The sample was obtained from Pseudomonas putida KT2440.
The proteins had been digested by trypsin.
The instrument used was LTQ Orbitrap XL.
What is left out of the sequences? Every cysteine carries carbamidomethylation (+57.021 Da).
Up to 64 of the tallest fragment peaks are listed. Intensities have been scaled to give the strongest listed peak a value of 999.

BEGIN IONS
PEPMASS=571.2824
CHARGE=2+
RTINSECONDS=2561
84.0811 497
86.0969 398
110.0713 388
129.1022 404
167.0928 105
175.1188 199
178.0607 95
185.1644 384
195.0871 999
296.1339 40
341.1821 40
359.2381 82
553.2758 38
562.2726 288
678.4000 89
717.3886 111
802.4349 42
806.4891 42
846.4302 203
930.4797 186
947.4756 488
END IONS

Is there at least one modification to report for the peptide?
No, none.

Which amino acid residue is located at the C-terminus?
Arginine [R].

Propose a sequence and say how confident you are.
GHTEGSVDLAR
Certainty: 0.99
Not ruled out: n/a

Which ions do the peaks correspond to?
y1 = 175.1188, y3 = 359.2381, y7 = 717.3886, y8 = 846.4302, y9 = 947.4756, b2 = 195.0871, b3 = 296.1339, a2 = 167.0928, precursor-H2O++ = 562.2726, imm. L/I = 86.0969, imm. H = 110.0713

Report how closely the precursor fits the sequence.
-1.8 ppm, based on a calculated m/z of 571.2835.

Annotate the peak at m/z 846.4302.
At m/z 846.4302: y8, corresponding to the last 8 residues (EGSVDLAR), charge 1+.